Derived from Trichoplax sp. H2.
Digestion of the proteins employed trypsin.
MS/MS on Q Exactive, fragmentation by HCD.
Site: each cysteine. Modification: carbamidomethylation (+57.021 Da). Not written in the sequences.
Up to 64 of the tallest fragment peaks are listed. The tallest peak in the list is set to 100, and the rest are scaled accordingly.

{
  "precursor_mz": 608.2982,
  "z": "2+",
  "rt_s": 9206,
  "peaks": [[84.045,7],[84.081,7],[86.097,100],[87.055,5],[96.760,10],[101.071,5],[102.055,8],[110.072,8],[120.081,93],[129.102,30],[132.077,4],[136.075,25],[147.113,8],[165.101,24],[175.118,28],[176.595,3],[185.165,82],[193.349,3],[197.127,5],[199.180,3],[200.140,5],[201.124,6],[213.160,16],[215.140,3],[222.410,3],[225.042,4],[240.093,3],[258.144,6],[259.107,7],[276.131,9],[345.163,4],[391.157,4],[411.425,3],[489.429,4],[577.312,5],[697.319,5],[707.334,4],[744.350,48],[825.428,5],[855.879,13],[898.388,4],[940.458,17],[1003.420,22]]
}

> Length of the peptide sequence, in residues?
10 residues.

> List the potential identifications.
{"FQDTFTSIEK": 0.99}

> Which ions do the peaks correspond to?
84.045 → Imm-E-H2O
84.081 → Imm-K-NH3
86.097 → Imm-L/I
101.071 → Imm-Q
102.055 → Imm-E
120.081 → Imm-F
129.102 → y1-H2O
147.113 → y1
258.144 → y2-H2O
259.107 → b2-NH3
276.131 → b2
391.157 → b3
577.312 → y5
825.428 → y7
940.458 → y8

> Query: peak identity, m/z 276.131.
The signal at m/z 276.131 corresponds to b2, namely the first 2 residues (FQ), charge 1+.